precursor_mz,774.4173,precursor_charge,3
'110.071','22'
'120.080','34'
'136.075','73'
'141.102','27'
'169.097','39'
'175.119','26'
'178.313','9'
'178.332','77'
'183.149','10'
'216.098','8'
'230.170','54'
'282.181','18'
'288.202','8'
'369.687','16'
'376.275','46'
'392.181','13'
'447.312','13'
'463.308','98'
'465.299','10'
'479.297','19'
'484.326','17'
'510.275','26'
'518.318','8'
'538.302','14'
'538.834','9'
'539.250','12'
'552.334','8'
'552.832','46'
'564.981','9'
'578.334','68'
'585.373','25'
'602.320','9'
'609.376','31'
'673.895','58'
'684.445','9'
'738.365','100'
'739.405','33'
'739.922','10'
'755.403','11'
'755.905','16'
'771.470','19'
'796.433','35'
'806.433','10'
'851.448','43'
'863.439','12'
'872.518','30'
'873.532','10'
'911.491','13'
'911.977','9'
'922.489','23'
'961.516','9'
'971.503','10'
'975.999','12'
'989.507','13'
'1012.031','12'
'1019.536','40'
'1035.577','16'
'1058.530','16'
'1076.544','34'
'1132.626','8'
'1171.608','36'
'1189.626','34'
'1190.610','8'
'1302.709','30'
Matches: {"LDYFLLSHSLLPALC[+57.0215]DSK[+229.1629]": 0.99}
Formula: C104[13C]4H170N23[15N]O30S
Explained intensity: 58%
Bond coverage: 12 of 17
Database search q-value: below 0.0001
Order taken from the database: L1-Y3, L5-H8
Fragment matches:
y4	738.365
y2	463.308
imm(Y)	136.075
y3	578.334
whole tag	230.170
y1	376.275
y5	851.448
y7	1019.536
int(PA)	169.097
b10-H2O	1171.608
b9	1076.544
b10	1189.626
imm(F)	120.080
b11	1302.709
int(PA-CO)	141.102
y7 2+	510.275
y6	922.489
imm(H)	110.071
int(LPA)	282.181
b9-H2O	1058.530
y4 2+	369.687
b8	989.507
b3	392.181
b4	539.250
b8-H2O	971.503
a8	961.516
y8	1132.626

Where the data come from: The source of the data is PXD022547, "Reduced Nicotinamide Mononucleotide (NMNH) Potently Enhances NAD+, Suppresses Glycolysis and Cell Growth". The sample was obtained from Homo sapiens. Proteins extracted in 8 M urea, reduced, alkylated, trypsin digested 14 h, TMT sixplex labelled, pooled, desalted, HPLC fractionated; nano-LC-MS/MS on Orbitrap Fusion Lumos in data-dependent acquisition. Sample details: material: cultured cells. Digested with trypsin. Data were collected with HCD fragmentation on Orbitrap Fusion Lumos.